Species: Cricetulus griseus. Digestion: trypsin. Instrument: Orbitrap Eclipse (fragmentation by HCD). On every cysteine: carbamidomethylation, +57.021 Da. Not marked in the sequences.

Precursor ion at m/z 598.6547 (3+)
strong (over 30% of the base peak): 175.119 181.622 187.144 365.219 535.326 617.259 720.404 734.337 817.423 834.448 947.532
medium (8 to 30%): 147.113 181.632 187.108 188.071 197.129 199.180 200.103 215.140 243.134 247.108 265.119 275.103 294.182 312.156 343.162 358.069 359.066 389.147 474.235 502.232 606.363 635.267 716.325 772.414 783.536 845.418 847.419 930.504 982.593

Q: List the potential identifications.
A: {"EYGGLDVLINNAGIAFK": "firm, 99%"}

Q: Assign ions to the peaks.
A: y1+ at 147.11, y2+ at 294.18, y3+ at 365.22, y5+ at 535.33, y6+ at 606.36, y7+ at 720.40, y8+ at 834.45, y9+ at 947.53, b6+ at 635.27, b7+ at 734.34, b8+ at 847.42, y8-NH3+ at 817.42, y9-NH3+ at 930.50, b2-H2O+ at 275.10, b4-H2O+ at 389.15, b5-H2O+ at 502.23, b6-H2O+ at 617.26, b7-H2O+ at 716.33, a2+ at 265.12, int GGLD at 343.16

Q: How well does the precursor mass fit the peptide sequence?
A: We calculate m/z 598.6526, so the error is +3.5 ppm.

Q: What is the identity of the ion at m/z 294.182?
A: Assignment for m/z 294.182: y2+, i.e. the last 2 residues (FK), charge 1+.